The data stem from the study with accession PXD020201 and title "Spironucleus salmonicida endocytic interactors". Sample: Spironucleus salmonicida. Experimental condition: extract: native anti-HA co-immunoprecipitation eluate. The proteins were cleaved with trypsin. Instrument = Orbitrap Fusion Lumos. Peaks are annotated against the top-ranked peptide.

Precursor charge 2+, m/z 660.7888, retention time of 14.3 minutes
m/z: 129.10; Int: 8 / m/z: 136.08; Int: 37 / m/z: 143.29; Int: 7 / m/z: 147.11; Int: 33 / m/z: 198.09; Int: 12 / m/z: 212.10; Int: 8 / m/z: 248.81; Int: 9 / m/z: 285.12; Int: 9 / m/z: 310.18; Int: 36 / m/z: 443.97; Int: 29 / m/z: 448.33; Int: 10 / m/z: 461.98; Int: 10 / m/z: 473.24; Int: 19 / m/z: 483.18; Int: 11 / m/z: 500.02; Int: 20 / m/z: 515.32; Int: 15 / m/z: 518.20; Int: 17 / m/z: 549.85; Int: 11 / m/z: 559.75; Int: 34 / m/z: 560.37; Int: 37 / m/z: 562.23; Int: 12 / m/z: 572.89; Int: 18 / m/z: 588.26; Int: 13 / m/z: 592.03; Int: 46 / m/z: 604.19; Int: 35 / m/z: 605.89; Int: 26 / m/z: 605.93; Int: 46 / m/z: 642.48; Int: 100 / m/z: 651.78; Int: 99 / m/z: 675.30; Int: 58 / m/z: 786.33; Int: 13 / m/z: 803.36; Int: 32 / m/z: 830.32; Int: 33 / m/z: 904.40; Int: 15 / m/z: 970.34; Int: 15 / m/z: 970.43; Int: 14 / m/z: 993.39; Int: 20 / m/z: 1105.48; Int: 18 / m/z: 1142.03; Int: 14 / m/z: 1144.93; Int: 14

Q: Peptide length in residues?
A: 11 residues in total.

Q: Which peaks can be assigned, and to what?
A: y1 +K 147.11, y2 +Y 310.18, y3 +Y 473.24, y4 +D 588.26, y5 +S 675.30, y6 +Q 803.36, y7 +T 904.40, y9 +SN 1105.48, y1-H2O 129.10, y6-NH3 786.33, b2-H2O 198.09, b3-H2O 285.12, b8-H2O 830.32, b9-H2O 993.39, prec-H2O++ 651.78, imm Y 136.08

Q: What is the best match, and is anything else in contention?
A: QSSNTQSDYYK [high]